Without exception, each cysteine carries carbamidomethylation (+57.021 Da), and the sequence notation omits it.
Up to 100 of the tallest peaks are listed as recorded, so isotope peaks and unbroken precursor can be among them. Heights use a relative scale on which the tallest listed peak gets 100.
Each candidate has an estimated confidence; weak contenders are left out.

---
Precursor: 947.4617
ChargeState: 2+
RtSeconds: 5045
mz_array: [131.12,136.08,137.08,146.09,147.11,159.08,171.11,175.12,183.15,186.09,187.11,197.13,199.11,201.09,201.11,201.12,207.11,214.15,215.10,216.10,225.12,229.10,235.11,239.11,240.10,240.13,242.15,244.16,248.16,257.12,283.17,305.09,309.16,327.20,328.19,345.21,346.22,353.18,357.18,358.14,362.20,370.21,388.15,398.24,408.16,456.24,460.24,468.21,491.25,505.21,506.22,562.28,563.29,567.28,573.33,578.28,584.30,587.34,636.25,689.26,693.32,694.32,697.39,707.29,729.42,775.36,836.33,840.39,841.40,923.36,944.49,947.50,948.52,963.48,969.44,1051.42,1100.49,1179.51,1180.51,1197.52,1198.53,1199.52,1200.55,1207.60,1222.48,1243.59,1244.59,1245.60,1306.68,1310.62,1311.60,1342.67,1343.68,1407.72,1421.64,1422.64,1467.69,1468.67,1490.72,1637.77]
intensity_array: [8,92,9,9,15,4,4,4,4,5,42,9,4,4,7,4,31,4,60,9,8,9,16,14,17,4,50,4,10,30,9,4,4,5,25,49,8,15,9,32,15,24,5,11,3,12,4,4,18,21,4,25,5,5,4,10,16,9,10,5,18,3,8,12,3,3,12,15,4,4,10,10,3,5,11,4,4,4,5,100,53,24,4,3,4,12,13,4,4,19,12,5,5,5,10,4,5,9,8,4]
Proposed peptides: {"DVLQQLPMEFMAESQK": "high"}
Calculated monoisotopic mass: 1892.9012 Da; Share of listed intensity explained: 48%; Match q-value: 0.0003; From protein: Iron-regulated ABC transporter membrane component SufB (SAMN04488557_0942, A0A1I7N0G8); Residues: 463-478; Observed mass: 1892.909 Da; Residues the ladder does not order: D1-V2, S14-Q15
Peak identities:
1197.52 → y10
215.10 → b2
1198.53 → y10 M+1
187.11 → a2
358.14 → internal PME
328.19 → b3
562.28 → y5
1199.52 → y10 M+2
370.21 → internal LQQ
505.21 → internal PMEF
1310.62 → y11
693.32 → y6
491.25 → y4
584.30 → b5
840.39 → y7
147.11 → y1
362.20 → y3
456.24 → b4
707.29 → internal PMEFMA
969.44 → y8
636.25 → internal PMEFM
1421.64 → y12-NH3
697.39 → b6
567.28 → b5-NH3
563.29 → y5 M+1
1180.51 → y10-NH3
1422.64 → y12-NH3 M+1
1179.51 → y10-H2O
1100.49 → y9
841.40 → y7 M+1
775.36 → y13-NH3++
694.32 → y6 M+1
408.16 → internal MEF

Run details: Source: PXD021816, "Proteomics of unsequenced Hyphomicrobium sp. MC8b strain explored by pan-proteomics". Sample species: Hyphomicrobium sp. MC8b. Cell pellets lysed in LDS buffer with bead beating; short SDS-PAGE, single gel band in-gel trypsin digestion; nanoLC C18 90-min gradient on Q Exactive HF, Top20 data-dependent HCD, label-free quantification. For digestion, trypsin was used. The mass spectrometer used for acquisition was Q Exactive HF.